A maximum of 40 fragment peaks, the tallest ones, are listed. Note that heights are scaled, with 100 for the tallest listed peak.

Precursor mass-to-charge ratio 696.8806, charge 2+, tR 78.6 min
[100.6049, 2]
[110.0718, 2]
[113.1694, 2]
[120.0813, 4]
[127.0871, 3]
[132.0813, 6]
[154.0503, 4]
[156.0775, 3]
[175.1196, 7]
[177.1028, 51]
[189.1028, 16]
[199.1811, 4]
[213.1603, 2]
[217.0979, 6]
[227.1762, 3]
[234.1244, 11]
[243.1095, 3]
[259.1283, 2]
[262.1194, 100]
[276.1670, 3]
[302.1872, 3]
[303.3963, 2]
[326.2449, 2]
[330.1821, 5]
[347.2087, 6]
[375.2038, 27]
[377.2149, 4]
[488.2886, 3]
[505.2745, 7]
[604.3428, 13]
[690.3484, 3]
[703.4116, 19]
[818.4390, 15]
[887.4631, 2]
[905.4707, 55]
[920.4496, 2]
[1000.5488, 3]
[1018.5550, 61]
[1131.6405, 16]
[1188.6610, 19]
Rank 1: [Carbamidomethyl]-FGILSDVVQTTR (good, 85%)
Modified residues: carbamidomethylation on the N-terminus
Error: +4.1 ppm
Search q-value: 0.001
Peak identities:
mz,ion
120.0813,imm(F)
175.1196,y1
177.1028,a1
199.1811,internal-IL-CO
227.1762,internal-IL
234.1244,a2
262.1194,b2
276.1670,y2
347.2087,a3
375.2038,b3
377.2149,y3
488.2886,b4
505.2745,y4
604.3428,y5
690.3484,b6
703.4116,y6
818.4390,y7
887.4631,y8-H2O
905.4707,y8
1000.5488,y9-H2O
1018.5550,y9
1131.6405,y10
1188.6610,y11

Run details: This one is from Methanococcus maripaludis. Sample conditions: strain: JJ (DSM 2067); genome: CP026606; material: cells; medium: McSe medium. Protease: trypsin. Precursors were fragmented using HCD; instrument: Q Exactive.